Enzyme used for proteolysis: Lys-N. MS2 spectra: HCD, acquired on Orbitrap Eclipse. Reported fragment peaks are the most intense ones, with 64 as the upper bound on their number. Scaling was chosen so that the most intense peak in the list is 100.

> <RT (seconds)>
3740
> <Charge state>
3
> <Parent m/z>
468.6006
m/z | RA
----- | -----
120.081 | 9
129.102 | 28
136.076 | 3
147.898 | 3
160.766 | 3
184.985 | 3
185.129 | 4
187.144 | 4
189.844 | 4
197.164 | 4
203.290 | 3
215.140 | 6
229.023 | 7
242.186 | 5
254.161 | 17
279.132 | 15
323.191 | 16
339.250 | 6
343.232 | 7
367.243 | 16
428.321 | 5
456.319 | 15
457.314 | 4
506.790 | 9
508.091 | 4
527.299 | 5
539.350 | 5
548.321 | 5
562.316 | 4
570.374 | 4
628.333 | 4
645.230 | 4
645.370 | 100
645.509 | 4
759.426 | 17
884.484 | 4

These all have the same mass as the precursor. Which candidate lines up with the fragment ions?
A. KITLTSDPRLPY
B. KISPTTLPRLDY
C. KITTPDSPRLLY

Answer: A
The counts of b and y ions that match are 9 for A, 1 for B and 2 for C.

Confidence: near certain
What each peak is: 279.132 [y_2]; 548.321 [y_4]; 645.370 [y_5]; 323.191 [y_5^2]; 242.186 [b_2]; 343.232 [b_3]; 456.319 [b_4]; 759.426 [b_7]; 506.790 [b_9^2]; 628.333 [y_5-NH3]; 539.350 [b_5-H2O]; 428.321 [a_4]; 187.144 [internal-IT-CO]; 215.140 [internal-IT]; 254.161 [internal-PR]; 367.243 [internal-PRL]; 136.076 [Y immonium]